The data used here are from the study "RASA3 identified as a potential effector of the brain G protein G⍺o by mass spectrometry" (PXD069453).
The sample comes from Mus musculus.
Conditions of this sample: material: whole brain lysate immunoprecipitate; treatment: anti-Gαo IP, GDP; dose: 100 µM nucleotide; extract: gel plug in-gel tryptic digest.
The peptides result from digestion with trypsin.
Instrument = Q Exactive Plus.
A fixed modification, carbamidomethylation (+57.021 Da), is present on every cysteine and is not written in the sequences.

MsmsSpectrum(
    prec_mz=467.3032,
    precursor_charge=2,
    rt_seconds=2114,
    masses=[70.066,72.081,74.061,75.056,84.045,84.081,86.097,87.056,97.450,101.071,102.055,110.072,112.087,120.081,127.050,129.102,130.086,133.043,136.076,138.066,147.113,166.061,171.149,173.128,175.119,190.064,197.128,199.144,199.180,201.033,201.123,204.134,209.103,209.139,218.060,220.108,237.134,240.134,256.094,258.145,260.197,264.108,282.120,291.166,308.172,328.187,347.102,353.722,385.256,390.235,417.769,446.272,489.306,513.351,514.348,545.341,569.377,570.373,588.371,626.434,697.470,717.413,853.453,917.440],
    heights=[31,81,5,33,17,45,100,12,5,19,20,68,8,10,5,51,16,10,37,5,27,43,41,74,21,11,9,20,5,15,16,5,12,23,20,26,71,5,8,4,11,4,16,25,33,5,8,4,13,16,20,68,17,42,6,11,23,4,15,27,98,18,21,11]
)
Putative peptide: HVAPLLRK (likely)
Measured neutral mass: 932.592 Da
Peak annotations: 70.066: immonium P; 72.081: immonium V; 84.081: immonium K-NH3; 86.097: immonium L/I; 110.072: immonium H; 112.087: immonium R-NH3; 129.102: y1-H2O; 130.086: y1-NH3; 147.113: y1; 209.139: a2; 237.134: b2; 308.172: b3; 626.434: y5; 697.470: y6
Likely also present: GCEVVVSGK, 2+, precursor 467.74. Ions: 204.134: y2; 218.060: b2; 291.166: y3; 347.102: b3; 390.235: y4; 489.306: y5; 588.371: y6; 717.413: y7